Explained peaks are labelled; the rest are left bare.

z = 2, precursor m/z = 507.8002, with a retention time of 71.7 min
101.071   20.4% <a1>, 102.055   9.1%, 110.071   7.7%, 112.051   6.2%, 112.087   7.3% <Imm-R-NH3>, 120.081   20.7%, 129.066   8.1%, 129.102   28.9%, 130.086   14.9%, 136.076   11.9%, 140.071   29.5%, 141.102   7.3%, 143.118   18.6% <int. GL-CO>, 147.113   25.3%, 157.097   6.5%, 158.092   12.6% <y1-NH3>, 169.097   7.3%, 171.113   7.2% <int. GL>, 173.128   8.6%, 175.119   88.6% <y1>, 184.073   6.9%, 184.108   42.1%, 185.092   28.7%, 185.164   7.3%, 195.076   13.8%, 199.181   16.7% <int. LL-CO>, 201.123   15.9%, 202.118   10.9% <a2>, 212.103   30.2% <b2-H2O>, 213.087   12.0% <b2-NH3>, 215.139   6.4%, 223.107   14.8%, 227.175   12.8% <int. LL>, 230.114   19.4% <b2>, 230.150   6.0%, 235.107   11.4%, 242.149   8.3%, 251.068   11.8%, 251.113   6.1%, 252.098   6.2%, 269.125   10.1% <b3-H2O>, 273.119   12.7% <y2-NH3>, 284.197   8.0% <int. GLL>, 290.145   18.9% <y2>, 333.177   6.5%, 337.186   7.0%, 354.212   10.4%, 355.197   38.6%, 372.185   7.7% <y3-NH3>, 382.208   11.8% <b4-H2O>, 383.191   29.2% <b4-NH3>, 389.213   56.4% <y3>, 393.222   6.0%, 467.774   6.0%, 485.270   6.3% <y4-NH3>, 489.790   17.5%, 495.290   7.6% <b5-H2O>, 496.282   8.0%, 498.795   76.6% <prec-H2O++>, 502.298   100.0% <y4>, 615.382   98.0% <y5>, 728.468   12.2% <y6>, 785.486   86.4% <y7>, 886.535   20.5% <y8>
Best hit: QTGLLLVDR
Match probability: 99%
PTMs: none | Molecular formula: C44H79N13O14 | Share of listed intensity explained: 63% | Bond coverage: 8 of 8 | Source protein: inorganic diphosphatase (D9Q98_010018, A0A9D4TFU7) | Protein's organism: Chlorella vulgaris | Observed mass: 1013.586 Da

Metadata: The sample material stems from Chlorella vulgaris. The study compares protein extraction from the green alga Chlorella vulgaris by classical microwave treatment and by a self-developed spark discharge (plasma), and looks at protein modifications to judge which method is gentler. Proteins were recovered from the supernatant and the pellet, processed either directly after treatment or after 2 h incubation on ice. Conditions of this sample: material: whole cells; treatment: spark discharge; extract: pellet; time: directly processed. The sample was digested using trypsin. Instrument used: Q Exactive. Fragmentation used: HCD.